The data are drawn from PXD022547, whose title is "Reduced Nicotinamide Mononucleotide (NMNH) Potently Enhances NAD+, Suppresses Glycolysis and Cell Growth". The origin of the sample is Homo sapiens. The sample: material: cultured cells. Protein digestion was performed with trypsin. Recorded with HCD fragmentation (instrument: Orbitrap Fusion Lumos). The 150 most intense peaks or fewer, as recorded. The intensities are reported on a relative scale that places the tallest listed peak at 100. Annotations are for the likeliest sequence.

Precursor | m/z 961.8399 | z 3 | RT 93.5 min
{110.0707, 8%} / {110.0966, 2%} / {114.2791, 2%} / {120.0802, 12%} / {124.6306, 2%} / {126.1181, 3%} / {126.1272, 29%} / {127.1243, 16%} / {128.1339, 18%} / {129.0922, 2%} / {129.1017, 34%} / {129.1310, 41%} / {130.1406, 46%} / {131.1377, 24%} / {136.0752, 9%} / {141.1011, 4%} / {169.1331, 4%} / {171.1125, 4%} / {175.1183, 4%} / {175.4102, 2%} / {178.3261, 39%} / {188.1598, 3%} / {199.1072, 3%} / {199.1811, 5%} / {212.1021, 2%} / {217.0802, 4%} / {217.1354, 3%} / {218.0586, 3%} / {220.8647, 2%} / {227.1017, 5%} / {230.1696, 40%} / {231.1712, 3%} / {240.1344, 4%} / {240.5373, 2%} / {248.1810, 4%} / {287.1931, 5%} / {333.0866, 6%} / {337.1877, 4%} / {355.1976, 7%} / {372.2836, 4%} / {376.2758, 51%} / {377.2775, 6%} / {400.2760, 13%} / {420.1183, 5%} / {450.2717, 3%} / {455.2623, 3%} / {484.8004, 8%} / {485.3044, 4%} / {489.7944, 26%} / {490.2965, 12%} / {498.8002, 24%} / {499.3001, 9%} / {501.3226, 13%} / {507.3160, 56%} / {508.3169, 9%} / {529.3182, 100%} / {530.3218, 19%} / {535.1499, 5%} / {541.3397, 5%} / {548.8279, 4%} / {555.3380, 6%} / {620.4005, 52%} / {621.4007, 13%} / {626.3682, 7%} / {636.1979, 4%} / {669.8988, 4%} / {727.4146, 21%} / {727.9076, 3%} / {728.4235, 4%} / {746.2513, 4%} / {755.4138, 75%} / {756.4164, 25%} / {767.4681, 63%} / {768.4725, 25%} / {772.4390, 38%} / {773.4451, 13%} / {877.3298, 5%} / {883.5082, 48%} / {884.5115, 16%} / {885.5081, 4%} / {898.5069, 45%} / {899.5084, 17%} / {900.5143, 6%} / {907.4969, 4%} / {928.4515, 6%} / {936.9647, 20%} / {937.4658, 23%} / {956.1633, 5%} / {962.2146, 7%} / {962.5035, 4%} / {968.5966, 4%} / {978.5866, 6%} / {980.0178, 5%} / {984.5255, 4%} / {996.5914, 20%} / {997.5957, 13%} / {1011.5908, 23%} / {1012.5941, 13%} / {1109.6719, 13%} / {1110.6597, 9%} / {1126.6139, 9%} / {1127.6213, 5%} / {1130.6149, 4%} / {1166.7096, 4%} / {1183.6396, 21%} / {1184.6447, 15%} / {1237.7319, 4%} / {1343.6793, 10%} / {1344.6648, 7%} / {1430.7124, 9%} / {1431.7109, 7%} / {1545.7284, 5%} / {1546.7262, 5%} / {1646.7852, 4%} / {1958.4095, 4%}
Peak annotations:
* 376.2758 = y(1) +K(+229.16)
* 507.3160 = y(2) +M
* 620.4005 = y(3) +L
* 767.4681 = y(4) +F
* 898.5069 = y(5) +M
* 1011.5908 = y(6) +L
* 1126.6139 = y(7) +D
* 1183.6396 = y(8) +G
* 1343.6793 = y(9) +C(+57.02)
* 1430.7124 = y(10) +S
* 1545.7284 = y(11) +D
* 1646.7852 = y(12) +T
* 171.1125 = b(2) +GL
* 883.5082 = b(6)
* 996.5914 = b(7) +I
* 498.8002 = b(7) 2+
* 1109.6719 = b(8) +I
* 555.3380 = b(8) 2+
* 1166.7096 = b(9) +G
* 1237.7319 = b(10) +A
* 669.8988 = b(11) 2+ +T
* 727.4146 = b(12) 2+ +D
* 936.9647 = b(16) 2+
* 978.5866 = b(7)-H2O
* 489.7944 = b(7)-H2O 2+
* 928.4515 = b(16)-NH3 2+
* 968.5966 = a(7)
* 956.1633 = precursor-NH3 3+
* 199.1072 = internal EP-CO
* 217.0802 = internal TD
* 218.0586 = internal C(+57.02)G
* 227.1017 = internal EP
* 333.0866 = internal C(+57.02)GD
* 420.1183 = internal DSC(+57.02)G
* 120.0802 = Imm-F
* 230.1696 = whole tag
* 126.1181 = tag reporter
* 126.1272 = tag reporter
* 127.1243 = tag reporter
* 128.1339 = tag reporter
* 129.1310 = tag reporter
* 130.1406 = tag reporter
* 131.1377 = tag reporter
* 231.1712 = whole tag 13C
* 377.2775 = y(1) 13C
* 490.2965 = b(7)-H2O 2+ 13C
* 499.3001 = b(7) 2+ 13C
* 508.3169 = y(2) 13C
* 621.4007 = y(3) 13C
* 768.4725 = y(4) 13C
* 884.5115 = b(6) 13C
* 885.5081 = b(6) 13C2
* 899.5084 = y(5) 13C
* 900.5143 = y(5) 13C2
* 937.4658 = b(16) 2+ 13C
* 997.5957 = b(7) 13C
* 1012.5941 = y(6) 13C
* 1127.6213 = y(7) 13C
* 1184.6447 = y(8) 13C
* 1431.7109 = y(10) 13C
* 1546.7262 = y(11) 13C
Putative peptide: GLEPEK(+229.16)IIGATDSC(+57.02)GDLMFLMK(+229.16)
Reliability: 0.99
Molecular formula: C121[13C]8H213N27[15N]2O38S3; Monoisotopic mass: 2882.4998 Da; Matched intensity: 64%; Backbone bonds with an ion: 17 of 21; Protein match: Chromobox protein homolog 5 (CBX5, P45973); Position in protein: 120-141; Neutral mass: 2882.498 Da; Order not shown by the fragments: G1-L2, E3-K6